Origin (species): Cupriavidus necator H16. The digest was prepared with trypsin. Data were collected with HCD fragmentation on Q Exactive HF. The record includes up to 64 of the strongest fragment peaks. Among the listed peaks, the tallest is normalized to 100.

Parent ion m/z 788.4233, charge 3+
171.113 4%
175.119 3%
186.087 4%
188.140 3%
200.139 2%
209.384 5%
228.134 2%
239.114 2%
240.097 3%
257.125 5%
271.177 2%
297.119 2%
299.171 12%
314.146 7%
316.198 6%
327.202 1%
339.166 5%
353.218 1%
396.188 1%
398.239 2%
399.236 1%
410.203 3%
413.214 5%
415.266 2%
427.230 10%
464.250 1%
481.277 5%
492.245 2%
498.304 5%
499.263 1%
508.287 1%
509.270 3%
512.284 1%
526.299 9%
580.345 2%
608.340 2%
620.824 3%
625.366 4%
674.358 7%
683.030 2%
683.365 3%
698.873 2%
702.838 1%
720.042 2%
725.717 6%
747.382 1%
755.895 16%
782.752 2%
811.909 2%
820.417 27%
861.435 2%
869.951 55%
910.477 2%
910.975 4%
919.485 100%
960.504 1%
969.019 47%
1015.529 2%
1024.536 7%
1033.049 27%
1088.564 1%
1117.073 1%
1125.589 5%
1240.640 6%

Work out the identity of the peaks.
y1 +R 175.119; y7 674.358; y11 1015.529; y14 +PGA 1240.640; y14++ 620.824; y15++ +R 698.873; y16++ +N 755.895; y17++ +E 820.417; y18++ +V 869.951; y19++ +V 919.485; y20++ +V 969.019; y21++ +Q 1033.049; y23++ +GQ 1125.589; b2 +LG 171.113; b3 +Q 299.171; b4 +Q 427.230; b5 +V 526.299; b6 +V 625.366; y5-NH3 499.263; y16-NH3++ 747.382; y17-NH3++ 811.909; y18-NH3++ 861.435; y19-H2O++ 910.477; y19-NH3++ 910.975; y20-NH3++ 960.504; y21-NH3++ 1024.536; y22-NH3++ 1088.564; y23-NH3++ 1117.073; b4-NH3 410.203; b5-H2O 508.287; b5-NH3 509.270; b6-NH3 608.340; a3 271.177; a4 399.236; a5 498.304; precursor-NH3+++ 782.752; internal GQ 186.087; internal QV-CO 200.139; internal QV 228.134; internal QQ 257.125; internal GQQ 314.146; internal QVV 327.202; internal GQQV 413.214

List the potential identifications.
LGQQVVVENRPGAGGNIGTQAAAR
Conf.: near certain, 99%
Runners-up: nothing close